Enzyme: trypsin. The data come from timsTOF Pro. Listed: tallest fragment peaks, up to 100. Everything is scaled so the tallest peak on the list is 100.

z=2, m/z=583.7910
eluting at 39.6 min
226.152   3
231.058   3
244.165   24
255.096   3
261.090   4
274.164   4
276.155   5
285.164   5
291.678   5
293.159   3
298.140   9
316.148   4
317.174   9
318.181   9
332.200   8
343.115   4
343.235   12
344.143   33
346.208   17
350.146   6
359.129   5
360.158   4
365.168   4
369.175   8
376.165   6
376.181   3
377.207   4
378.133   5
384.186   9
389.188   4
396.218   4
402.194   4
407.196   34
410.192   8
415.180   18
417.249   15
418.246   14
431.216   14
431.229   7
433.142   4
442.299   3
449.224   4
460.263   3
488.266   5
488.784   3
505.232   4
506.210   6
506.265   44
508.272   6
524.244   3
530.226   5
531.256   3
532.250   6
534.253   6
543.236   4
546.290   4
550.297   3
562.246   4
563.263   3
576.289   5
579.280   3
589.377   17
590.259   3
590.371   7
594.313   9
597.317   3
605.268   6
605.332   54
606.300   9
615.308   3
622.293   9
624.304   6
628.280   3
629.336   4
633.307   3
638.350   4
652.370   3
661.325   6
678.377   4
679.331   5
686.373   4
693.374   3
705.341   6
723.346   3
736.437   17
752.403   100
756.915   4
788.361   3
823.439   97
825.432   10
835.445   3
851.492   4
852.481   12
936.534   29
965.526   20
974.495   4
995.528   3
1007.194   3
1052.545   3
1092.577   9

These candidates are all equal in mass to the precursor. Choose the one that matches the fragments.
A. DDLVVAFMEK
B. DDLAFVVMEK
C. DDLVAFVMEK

B - DDLAFVVMEK. Compare the matched b and y ions: 6 for A, 12 for B and 8 for C.

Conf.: confident
Peak assignments: 276.16 y2; 407.20 y3; 506.27 y4; 605.33 y5; 752.40 y6; 823.44 y7; 936.53 y8; 231.06 b2; 344.14 b3; 415.18 b4; 562.25 b5; 661.33 b6; 389.19 y3-H2O; 316.15 a3; 534.25 a5; 261.09 int. ME; 318.18 int. AFV; 360.16 int. VME; 417.25 int. AFVV
Probably co-isolated: SINNFFVVPK, charge 2, m/z 582.82; its peaks: 244.17 y2; 343.24 y3; 442.30 y4; 723.35 b6; 736.44 y6